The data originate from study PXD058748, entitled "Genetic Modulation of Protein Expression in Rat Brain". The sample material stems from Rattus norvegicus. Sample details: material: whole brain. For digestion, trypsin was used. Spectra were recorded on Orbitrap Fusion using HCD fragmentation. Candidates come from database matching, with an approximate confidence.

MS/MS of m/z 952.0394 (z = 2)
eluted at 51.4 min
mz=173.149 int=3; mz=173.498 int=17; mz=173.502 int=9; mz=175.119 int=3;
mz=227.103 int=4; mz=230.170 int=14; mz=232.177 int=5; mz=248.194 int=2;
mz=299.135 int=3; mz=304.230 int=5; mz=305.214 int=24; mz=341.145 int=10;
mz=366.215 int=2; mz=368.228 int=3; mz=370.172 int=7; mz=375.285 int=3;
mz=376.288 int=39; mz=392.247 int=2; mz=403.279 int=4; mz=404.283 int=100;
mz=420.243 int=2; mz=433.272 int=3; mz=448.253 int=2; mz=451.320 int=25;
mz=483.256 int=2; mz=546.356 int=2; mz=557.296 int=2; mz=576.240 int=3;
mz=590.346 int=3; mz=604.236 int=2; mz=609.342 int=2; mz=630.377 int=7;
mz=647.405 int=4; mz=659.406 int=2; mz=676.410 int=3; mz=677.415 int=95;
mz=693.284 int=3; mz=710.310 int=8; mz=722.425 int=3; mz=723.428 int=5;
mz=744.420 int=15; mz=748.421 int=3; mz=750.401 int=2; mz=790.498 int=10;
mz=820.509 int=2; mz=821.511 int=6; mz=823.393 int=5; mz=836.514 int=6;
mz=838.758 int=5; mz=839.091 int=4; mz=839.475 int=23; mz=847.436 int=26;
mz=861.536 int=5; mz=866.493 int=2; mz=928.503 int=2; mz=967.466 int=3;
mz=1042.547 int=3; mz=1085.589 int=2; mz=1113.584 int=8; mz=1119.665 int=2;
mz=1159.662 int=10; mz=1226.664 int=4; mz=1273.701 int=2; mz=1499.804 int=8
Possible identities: {"(tmtpro)-VPENPSNALPEK(tmtpro)": 0.99}
PTMs: a TMTpro tag on the N-terminus and a TMTpro tag on K12
Theoretical neutral mass: 1902.0708 Da
Precursor mass error: -3.4 ppm
Matched intensity: 65%
Bonds covered: 8 of 11
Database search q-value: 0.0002
Source protein: Small ribosomal subunit protein uS15m (Mrps15, Q5XI37)
Location: 242-253
Species: Rattus norvegicus
Neutral mass: 1902.064 Da
Explained peaks: int(PE) (227.10), int(NPS) (299.14), whole tag (305.21), int(PEN) (341.15), int(PSNA) (370.17), a1 (376.29), b1 (404.28), y1 (451.32), int(PSNAL) (483.26), b3 (630.38), y3-H2O (659.41), y3 (677.42), b4 (744.42), y11++ (750.40), y4 (790.50), y5 (861.54), b6 (928.50), b7 (1042.55), a8 (1085.59), b8 (1113.58), y8 (1159.66), b9 (1226.66), y9 (1273.70), y11 (1499.80)